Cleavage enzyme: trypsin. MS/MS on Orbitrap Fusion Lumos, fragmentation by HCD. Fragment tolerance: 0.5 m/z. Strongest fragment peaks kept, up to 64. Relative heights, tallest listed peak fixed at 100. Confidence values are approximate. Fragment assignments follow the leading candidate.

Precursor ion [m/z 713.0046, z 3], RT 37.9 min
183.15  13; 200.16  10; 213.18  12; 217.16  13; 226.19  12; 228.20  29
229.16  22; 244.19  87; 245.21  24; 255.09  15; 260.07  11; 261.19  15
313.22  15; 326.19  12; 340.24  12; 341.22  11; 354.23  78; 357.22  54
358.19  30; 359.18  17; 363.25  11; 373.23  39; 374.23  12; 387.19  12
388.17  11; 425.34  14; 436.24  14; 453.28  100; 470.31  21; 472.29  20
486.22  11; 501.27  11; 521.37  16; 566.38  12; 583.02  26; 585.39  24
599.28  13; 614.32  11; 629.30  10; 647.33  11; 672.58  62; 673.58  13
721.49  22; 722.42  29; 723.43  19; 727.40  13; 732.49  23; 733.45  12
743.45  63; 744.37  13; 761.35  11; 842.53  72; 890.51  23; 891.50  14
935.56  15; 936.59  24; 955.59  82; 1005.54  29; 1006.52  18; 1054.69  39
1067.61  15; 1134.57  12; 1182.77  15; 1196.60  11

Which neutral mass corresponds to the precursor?
Taking the proton mass 1.00728 off the m/z and then multiplying by 3 gives 2135.992 Da.

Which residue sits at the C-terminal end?
Lysine, written K.

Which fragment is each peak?
244.19 y2, 585.39 y5, 732.49 y6, 890.51 y8, 1005.54 y9, 1134.57 y10, 955.59 y16++, 228.20 b2, 599.28 b5, 727.40 b6, 226.19 y2-H2O, 453.28 b4-NH3, 200.16 a2, 340.24 y3-NH3 or b3-NH3, 357.22 b3 or y3, 470.31 b4 or y4, 733.45 y6 isotope, 891.50 y8 isotope, 1006.52 y9 isotope

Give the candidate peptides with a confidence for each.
{"LNELEQM[Oxidation]EEDGTFDLLPK": "99%"}